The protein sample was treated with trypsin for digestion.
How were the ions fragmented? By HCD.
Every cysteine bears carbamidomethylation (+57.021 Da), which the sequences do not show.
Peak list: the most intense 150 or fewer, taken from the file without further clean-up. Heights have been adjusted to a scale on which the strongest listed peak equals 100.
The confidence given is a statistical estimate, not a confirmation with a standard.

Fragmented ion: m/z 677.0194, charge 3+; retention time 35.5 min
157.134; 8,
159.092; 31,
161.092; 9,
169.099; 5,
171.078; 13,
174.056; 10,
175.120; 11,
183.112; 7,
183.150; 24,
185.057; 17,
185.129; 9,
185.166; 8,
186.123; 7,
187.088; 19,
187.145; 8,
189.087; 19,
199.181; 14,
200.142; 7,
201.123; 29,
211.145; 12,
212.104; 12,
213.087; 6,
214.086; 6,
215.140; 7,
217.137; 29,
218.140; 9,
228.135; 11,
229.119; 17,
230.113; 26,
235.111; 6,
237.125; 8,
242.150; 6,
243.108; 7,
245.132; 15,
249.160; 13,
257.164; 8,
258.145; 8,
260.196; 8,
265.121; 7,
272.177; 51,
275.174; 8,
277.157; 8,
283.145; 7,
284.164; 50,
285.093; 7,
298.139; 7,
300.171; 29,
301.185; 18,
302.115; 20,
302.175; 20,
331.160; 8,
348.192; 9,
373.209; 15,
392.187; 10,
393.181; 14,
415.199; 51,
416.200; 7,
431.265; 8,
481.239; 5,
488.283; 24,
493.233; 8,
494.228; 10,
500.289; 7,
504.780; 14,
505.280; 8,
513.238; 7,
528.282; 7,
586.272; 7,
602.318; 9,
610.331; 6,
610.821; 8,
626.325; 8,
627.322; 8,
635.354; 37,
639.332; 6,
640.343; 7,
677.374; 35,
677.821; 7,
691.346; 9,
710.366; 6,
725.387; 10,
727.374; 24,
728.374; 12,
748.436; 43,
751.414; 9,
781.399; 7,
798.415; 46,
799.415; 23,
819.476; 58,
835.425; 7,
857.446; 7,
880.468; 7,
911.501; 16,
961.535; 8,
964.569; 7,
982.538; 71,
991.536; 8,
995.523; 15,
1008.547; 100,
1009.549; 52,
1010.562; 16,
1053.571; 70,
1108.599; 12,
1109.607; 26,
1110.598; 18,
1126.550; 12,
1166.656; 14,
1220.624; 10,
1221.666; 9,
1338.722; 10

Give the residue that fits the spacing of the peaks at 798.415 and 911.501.
It works out to 113.086, which fits leucine or isoleucine (L/I) (residue mass 113.084).

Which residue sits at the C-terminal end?
Lysine, symbol K.

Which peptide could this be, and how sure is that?
LWDIYTQTPIATLNDHK (confidence 99%)

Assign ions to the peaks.
159.092 [Imm-W], 272.177 [a(2)+], 300.171 [b(2)+], 331.160 [TQT internal], 393.181 [YTQ internal], 415.199 [b(3)+], 416.200 [b(3)+ isotope], 493.233 [DIYT internal], 494.228 [YTQT internal], 500.289 [a(4)+], 504.780 [y(9)++], 505.280 [y(9)++ isotope], 513.238 [y(4)+], 528.282 [b(4)+], 610.331 [y(11)-H2O++], 610.821 [y(11)-NH3++], 626.325 [y(5)+], 691.346 [b(5)+], 727.374 [y(6)+], 728.374 [y(6)+ isotope], 781.399 [y(7)-NH3+], 798.415 [y(7)+], 799.415 [y(7)+ isotope], 911.501 [y(8)+], 991.536 [y(9)-NH3+], 1008.547 [y(9)+], 1009.549 [y(9)+ isotope], 1010.562 [y(9)+ 2nd isotope], 1109.607 [y(10)+], 1220.624 [y(11)-NH3+], 1338.722 [y(12)+]
Further peaks fit a co-eluting peptide: TSIAYALFGGVQK (2+), giving 189.087 [b(2)+], 275.174 [y(2)+], 373.209 [b(4)+], 431.265 [y(4)+], 488.283 [y(5)+], 635.354 [y(6)+], 748.436 [y(7)+], 819.476 [y(8)+], 982.538 [y(9)+], 1053.571 [y(10)+], 1166.656 [y(11)+]